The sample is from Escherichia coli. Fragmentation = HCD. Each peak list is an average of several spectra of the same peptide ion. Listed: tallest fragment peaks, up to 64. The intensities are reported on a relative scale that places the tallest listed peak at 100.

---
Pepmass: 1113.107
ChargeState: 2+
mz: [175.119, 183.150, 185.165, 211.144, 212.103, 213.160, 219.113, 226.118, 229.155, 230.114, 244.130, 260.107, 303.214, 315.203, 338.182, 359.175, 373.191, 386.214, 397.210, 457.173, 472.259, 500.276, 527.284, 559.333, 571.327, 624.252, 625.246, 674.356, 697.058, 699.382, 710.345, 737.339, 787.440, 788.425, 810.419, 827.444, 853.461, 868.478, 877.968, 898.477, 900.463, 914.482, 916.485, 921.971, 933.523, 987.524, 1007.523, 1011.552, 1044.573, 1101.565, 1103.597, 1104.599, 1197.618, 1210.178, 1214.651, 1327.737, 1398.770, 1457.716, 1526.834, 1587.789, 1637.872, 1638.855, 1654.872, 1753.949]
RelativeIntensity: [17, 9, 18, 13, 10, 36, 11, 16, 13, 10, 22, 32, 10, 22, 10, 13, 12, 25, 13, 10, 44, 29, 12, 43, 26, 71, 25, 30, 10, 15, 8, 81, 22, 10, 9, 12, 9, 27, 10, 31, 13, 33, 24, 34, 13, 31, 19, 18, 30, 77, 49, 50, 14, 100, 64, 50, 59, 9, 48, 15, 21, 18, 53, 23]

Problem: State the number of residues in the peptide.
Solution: Length: 19 residues.

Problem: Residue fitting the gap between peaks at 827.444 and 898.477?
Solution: The spacing comes out at 71.033. That corresponds to alanine (A), residue mass 71.037.

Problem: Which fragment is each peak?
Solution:
303.214: y2 +RK
559.333: y4 +QQ
674.356: y5 +D
787.440: y6 +I
916.485: y7 +E
987.524: y8 +A
1101.565: y9 +N
1214.651: y10 +L
1327.737: y11 +L
1398.770: y12 +A
1526.834: y13 +Q
1654.872: y14 +Q
1753.949: y15 +V
213.160: b2 +VL
472.259: b4 +MQ
571.327: b5 +V
699.382: b6 +Q
827.444: b7 +Q
898.477: b8 +A
1011.552: b9 +L
1197.618: y10-NH3
1637.872: y14-NH3
868.478: y15-H2O++
810.419: b7-NH3
185.165: a2
1104.599: parent-NH3++
260.107: int MQ
359.175: int MQV
373.191: int LMQ
1638.855: y14-NH3 isotope

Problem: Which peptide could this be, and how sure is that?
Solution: VLMQVQQALLNAEIDQQRK
Chance of being right: 99%

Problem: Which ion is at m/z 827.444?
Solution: It is b7 at m/z 827.444: the first 7 residues (VLMQVQQ), charge 1+.